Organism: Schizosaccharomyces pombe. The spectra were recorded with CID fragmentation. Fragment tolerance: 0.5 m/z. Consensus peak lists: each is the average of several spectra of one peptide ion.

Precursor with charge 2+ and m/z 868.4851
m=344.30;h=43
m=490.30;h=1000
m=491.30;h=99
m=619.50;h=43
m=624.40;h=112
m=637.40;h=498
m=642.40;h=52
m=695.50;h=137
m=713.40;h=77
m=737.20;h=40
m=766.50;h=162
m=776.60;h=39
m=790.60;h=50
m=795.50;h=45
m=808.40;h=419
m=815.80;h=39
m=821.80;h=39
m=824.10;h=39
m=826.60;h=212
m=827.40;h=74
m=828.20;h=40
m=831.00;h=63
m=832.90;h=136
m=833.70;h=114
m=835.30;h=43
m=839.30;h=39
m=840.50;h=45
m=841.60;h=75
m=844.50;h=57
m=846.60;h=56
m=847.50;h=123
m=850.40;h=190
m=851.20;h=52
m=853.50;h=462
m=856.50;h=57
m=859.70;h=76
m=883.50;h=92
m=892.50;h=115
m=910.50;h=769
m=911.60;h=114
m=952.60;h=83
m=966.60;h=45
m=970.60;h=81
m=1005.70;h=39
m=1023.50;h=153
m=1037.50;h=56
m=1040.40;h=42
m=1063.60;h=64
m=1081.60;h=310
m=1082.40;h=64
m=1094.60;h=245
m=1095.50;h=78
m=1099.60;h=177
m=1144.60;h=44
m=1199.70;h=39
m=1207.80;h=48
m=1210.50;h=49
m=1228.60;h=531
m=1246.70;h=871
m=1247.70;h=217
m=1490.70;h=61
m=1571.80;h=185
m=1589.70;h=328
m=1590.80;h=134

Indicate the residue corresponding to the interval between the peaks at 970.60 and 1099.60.
For a gap of 129.00, the match is glutamate (E), with residue mass 129.04.

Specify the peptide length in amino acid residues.
Residues: 17.

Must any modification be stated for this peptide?
No, nothing to report.

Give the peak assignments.
490.30 y4 | 637.40 y5 +F | 766.50 y6 +E | 853.50 y7 +S | 910.50 y8 +G | 1023.50 y9 +L | 1094.60 y10 +A | 1207.80 y11 +I | 642.40 b7 | 713.40 b8 +A | 826.60 b9 +L | 883.50 b10 +G | 970.60 b11 +S | 1099.60 b12 +E | 1246.70 b13 +F | 1490.70 b15 +PF | 1589.70 b16 +V | 619.50 y5-H2O | 892.50 y8-H2O | 1005.70 y9-H2O | 624.40 b7-H2O | 695.50 b8-H2O | 952.60 b11-H2O | 1081.60 b12-H2O | 1228.60 b13-H2O | 1571.80 b16-H2O | 859.70 parent-H2O++ | 491.30 y4 isotope | 827.40 b9 isotope | 911.60 y8 isotope | 1082.40 b12-H2O isotope | 1095.50 y10 isotope | 1247.70 b13 isotope | 1590.80 b16 isotope

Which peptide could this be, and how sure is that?
1. TALAATIALGSEFPFVK (confidence 99%)

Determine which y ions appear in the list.
y4, y5, y6, y7, y8, y9, y10 and y11.

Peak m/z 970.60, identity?
The signal at m/z 970.60 corresponds to b11, namely the first 11 residues (TALAATIALGS), charge 1+.

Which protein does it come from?
Vesicular-fusion protein sec18 (sec18, Q9P7Q4), residues 599 to 615.

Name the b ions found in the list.
b7, b8, b9, b10, b11, b12, b13, b15 and b16.